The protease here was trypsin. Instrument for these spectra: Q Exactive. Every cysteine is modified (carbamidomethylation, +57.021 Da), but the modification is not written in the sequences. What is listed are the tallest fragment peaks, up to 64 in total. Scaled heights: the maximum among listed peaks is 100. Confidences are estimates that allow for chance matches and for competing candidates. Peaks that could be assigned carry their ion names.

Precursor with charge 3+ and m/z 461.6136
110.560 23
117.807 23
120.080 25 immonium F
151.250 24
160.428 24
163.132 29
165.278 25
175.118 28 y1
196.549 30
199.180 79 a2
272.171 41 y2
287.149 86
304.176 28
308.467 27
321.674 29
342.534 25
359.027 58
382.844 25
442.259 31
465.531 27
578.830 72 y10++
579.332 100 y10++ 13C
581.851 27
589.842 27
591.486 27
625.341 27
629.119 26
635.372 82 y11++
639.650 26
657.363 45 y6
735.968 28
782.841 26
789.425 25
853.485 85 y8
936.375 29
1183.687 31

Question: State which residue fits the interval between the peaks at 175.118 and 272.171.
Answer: Here the gap is 97.053, a match for proline (P) with its residue mass of 97.053.

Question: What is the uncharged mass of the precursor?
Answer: Neutral mass: 1381.819 Da; formula: (m/z − 1.00728) × 3.

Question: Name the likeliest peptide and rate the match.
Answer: ILFRPVSGQLPR
Conf.: 99%

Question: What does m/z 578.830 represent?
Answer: m/z 578.830 = y10++; the last 10 residues (FRPVSGQLPR), charge 2+.

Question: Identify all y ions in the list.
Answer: y1, y2, y6, y8, y10 and y11.

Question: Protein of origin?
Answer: Prohibitin (PHB1, A0A671W5R5), residues 93 to 104.

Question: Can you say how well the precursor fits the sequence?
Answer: The theoretical value, m/z 461.6137, yields a relative error of -0.3 ppm.